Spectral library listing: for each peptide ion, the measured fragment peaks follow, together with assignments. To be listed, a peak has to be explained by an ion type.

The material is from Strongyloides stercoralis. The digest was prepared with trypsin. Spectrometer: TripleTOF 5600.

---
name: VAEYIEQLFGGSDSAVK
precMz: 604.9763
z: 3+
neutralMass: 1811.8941
peak_list:
  120.081: 211  # immonium F
  136.075: 36  # immonium Y
  171.114: 39  # b2
  249.162: 32  # int. YI-CO
  258.109: 33  # int. EQ
  261.162: 28  # int. LF
  277.157: 25  # int. YI
  293.116: 34  # int. EY
  300.156: 78  # b3
  364.150: 45  # int. AEY
  371.193: 37  # int. IEQ
  404.251: 52  # y4
  406.199: 32  # int. EYI
  463.218: 104  # b4
  477.234: 55  # int. AEYI
  534.259: 23  # int. YIEQ
  576.303: 112  # b5
  663.323: 127  # y7
  705.359: 88  # b6
  720.354: 1000  # y8
  833.418: 225  # b7
  849.408: 28  # y9-H2O
  867.425: 79  # y9
  946.492: 184  # b8
  980.494: 64  # y10
  1108.558: 37  # y11
Certainty: high